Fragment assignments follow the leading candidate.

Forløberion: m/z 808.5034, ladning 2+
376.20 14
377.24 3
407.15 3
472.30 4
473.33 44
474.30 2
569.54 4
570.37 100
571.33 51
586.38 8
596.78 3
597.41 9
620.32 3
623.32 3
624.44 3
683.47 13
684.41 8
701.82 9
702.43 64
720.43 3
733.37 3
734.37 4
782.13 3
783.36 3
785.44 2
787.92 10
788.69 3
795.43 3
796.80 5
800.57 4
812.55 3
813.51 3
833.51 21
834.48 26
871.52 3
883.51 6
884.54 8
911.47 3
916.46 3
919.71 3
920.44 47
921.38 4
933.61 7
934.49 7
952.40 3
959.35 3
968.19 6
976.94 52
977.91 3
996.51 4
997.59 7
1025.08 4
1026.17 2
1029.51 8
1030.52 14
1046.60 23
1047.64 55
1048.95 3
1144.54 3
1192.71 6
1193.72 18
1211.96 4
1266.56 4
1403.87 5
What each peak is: 376.20: y1; 473.33: y2; 570.37: y3; 683.47: y4; 812.55: y5; 883.51: y6; 1192.71: y9; 702.43: y11(2+); 620.32: b6; 733.37: b7; 933.61: b9; 1046.60: b10; 795.43: y5-NH3; 407.15: b4-NH3; 916.46: b9-NH3; 1029.51: b10-NH3; 377.24: y1 13C; 474.30: y2 13C; 571.33: y3 13C
Best match: NVPLPVIAELPPK(tmt)
Match confidence: 0.99
Close rivals: none in contention
Chemical formula: C74[13C]4H131N16[15N]O19
Error: +0.7 ppm
Intensity explained: 47%
Bond coverage: 9 of 12
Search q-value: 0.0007
Observed mass: 1614.992 Da
Stretches of unproven order: N1-V2, P3-L4, P5-V6

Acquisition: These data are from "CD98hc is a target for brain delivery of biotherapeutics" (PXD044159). Biological source: Homo sapiens. Proteolytic enzyme: trypsin. For these measurements the instrument was Orbitrap Fusion and fragmentation was done by CID. MS2 resolution: low (0.5 m/z tolerance).